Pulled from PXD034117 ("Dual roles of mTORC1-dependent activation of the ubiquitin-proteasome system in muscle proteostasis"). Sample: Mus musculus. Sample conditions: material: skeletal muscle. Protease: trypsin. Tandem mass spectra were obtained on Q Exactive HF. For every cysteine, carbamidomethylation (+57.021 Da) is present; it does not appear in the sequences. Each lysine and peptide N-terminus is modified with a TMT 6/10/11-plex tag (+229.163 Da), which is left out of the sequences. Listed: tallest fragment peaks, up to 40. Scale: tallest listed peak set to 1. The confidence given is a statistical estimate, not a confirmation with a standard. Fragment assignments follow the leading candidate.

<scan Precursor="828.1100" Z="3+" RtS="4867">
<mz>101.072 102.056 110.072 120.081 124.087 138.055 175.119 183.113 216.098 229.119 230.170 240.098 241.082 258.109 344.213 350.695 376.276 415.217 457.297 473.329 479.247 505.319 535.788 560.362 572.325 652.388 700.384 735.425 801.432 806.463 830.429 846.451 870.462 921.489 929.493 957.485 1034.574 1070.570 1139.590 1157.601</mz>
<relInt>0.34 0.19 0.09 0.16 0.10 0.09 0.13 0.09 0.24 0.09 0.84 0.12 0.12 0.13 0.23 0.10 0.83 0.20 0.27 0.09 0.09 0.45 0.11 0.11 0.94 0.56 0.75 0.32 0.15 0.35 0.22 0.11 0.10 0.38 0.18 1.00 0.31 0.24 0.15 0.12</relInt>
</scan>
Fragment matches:
m/z 101.072: Imm-Q
m/z 102.056: Imm-E
m/z 120.081: Imm-F
m/z 216.098: SQ internal
m/z 229.119: LD internal
m/z 230.170: cleaved tag
m/z 240.098: QE-H2O internal
m/z 258.109: QE internal
m/z 344.213: b1
m/z 376.276: y1
m/z 457.297: b2
m/z 505.319: y2
m/z 572.325: b3
m/z 652.388: y3
m/z 700.384: b4
m/z 735.425: y4-CH4SO
m/z 806.463: y5-CH4SO
m/z 870.462: y5
m/z 921.489: y6-CH4SO
m/z 929.493: a6
m/z 957.485: b6
m/z 1034.574: y7-CH4SO
m/z 1070.570: b7
m/z 1139.590: b8-H2O
m/z 1157.601: b8
Best candidate: NLDQEQLSQVLDAM[Oxidation]FEK (confidence 90%)
Formula: C102[13C]8H178N24[15N]2O36S
Theoretical neutral mass: 2481.2827 Da
Precursor error: +10.3 ppm
Intensity explained: 84%
Bond coverage: 11 of 16
Protein's organism: Mus musculus
Measured neutral mass: 2481.308 Da